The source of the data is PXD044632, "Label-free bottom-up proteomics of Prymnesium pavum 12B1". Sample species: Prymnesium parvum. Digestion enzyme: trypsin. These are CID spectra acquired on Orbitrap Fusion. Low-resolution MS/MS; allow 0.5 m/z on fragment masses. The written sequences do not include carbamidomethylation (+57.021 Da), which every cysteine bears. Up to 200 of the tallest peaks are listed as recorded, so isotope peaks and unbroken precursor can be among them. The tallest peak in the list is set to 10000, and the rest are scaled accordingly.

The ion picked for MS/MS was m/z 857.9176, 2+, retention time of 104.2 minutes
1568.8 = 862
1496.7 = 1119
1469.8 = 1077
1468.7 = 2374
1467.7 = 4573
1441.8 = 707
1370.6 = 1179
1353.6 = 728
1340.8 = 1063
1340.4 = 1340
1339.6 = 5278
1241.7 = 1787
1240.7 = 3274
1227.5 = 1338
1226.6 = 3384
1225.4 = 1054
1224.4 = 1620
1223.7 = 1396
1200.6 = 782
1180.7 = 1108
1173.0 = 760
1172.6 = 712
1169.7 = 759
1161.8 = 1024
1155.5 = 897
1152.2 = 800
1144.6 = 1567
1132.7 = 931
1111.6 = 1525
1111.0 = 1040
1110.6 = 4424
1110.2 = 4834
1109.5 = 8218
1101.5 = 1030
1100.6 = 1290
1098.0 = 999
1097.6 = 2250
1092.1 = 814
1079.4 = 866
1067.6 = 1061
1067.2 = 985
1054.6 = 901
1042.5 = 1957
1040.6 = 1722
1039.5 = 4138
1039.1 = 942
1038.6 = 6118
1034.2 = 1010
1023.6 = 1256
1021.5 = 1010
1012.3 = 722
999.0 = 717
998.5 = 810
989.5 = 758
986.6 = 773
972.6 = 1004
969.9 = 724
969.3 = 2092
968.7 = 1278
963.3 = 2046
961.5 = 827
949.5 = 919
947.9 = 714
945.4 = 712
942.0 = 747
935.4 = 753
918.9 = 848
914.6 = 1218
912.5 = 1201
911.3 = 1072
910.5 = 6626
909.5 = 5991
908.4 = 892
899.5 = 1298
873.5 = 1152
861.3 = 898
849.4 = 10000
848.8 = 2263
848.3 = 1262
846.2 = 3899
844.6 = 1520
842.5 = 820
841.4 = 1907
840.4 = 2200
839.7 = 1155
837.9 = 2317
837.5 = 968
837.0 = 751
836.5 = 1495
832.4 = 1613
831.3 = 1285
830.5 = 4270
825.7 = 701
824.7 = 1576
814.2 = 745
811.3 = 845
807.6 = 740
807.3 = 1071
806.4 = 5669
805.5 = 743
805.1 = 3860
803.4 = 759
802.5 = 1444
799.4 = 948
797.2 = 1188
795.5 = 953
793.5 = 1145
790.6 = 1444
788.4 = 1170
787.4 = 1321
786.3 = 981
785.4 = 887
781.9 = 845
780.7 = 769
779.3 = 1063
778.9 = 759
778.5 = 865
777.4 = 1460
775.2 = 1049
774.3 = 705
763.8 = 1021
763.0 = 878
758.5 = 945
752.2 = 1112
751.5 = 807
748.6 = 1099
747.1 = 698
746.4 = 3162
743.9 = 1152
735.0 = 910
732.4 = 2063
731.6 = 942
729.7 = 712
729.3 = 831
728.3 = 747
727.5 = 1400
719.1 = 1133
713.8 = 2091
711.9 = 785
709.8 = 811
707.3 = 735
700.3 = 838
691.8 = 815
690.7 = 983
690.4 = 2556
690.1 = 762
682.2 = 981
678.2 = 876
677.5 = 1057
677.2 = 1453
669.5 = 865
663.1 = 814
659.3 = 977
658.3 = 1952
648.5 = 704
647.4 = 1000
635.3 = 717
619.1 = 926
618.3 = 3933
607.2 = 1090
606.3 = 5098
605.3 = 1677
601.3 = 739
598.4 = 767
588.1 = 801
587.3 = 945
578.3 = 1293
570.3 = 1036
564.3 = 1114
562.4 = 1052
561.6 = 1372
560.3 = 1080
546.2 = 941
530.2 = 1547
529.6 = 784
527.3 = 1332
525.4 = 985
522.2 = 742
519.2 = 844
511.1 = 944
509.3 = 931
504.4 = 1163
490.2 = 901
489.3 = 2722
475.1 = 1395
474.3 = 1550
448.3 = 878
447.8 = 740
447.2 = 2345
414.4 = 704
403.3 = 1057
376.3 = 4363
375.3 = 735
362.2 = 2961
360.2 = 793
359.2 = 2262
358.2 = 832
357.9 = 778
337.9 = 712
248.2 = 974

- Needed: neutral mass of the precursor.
  The neutral mass is 1713.821 Da, from (m/z − 1.00728) × 2.

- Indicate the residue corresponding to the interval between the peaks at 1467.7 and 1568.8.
  gap=101.1; residue=threonine (T); residue mass=101.0

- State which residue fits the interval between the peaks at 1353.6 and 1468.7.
  Between the peaks lies a gap of 115.1, matching aspartate (D), for which the residue mass is 115.0.

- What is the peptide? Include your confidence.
  FVDLMAEYQEIQTK
Match probability: 0.99

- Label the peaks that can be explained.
  248.2 y2, 358.2 y3-H2O, 359.2 y3-NH3, 360.2 y3-NH3 isotope, 362.2 b3, 376.3 y3, 447.2 a4, 489.3 y4, 490.2 y4 isotope, 578.3 a5, 601.3 y5-NH3, 606.3 b5, 607.2 b5 isotope, 618.3 y5, 619.1 y5 isotope, 729.3 y6-NH3, 746.4 y6, 806.4 b7, 807.3 b7 isotope, 849.4 p-H2O(2+), 909.5 y7, 1021.5 y8-NH3, 1038.6 y8, 1097.6 b9, 1109.5 y9, 1226.6 b10, 1227.5 b10 isotope, 1240.7 y10, 1241.7 y10 isotope, 1339.6 b11, 1340.4 b11 isotope, 1353.6 y11, 1467.7 b12, 1468.7 y12, 1469.8 y12 isotope, 1568.8 b13

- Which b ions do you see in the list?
  b3, b5, b7, b9, b10, b11, b12 and b13.

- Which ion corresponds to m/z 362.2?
  m/z: 362.2 | Ion: b3 | Description: the first 3 residues (FVD), charge 1+

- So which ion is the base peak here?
  That's p-H2O(2+) at m/z 849.4, in other words the whole peptide after loss of water.

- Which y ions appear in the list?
  y2, y3, y4, y5, y6, y7, y8, y9, y10, y11 and y12.